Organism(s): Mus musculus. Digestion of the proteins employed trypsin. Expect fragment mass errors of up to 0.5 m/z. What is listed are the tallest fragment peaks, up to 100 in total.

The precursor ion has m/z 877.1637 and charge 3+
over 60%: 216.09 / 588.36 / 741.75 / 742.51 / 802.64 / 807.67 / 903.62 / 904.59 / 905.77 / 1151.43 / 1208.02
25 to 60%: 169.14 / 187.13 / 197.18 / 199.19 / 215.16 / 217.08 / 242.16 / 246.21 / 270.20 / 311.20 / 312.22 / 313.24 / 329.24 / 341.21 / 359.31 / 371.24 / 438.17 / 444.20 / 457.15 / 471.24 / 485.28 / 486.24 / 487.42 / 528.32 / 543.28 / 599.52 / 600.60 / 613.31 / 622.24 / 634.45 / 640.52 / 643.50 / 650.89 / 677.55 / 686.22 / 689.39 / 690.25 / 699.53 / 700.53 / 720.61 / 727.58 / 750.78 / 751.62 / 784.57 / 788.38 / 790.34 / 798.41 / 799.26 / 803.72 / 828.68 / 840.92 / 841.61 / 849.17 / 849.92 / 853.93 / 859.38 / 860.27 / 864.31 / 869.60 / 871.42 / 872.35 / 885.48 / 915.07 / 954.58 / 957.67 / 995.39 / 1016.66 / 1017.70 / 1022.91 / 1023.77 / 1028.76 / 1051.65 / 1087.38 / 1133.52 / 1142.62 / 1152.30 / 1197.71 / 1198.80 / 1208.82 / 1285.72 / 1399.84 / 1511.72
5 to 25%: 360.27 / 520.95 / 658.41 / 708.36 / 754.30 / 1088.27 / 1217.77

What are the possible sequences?
1) SKLQELNRVESESLLTLTTQLVK, 0.99

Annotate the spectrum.
b2 = 216.09; y2 = 246.21; b3-H2O = 311.20; b3 = 329.24; y3 = 359.31; b8^2+ = 485.28; y4 = 487.42; y5 = 588.36; b10^2+ = 599.52; y6 = 689.39; y6 iso1 = 690.25; b13^2+ = 750.78; y7 = 802.64; y7 iso1 = 803.72; b14^2+ = 807.67; b22^3+ = 828.68; b15^2+ = 864.31; parent-H2O^3+ = 871.42; y8-H2O = 885.48; y8 = 903.62; y8 iso1 = 904.59; y9 = 1016.66; y18^2+ = 1022.91; b9-NH3 = 1051.65; y19^2+ = 1087.38; y20^2+ = 1151.43; b10 = 1197.71; y21^2+ = 1208.02

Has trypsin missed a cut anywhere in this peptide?
Yes, 2; the enzyme did not cut after K2 and R8.

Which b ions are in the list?
b2, b3, b8, b10, b13, b14, b15 and b22.

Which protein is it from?
Small ribosomal subunit protein mS27 (Mrps27, Q8BK72), residues 340 to 362.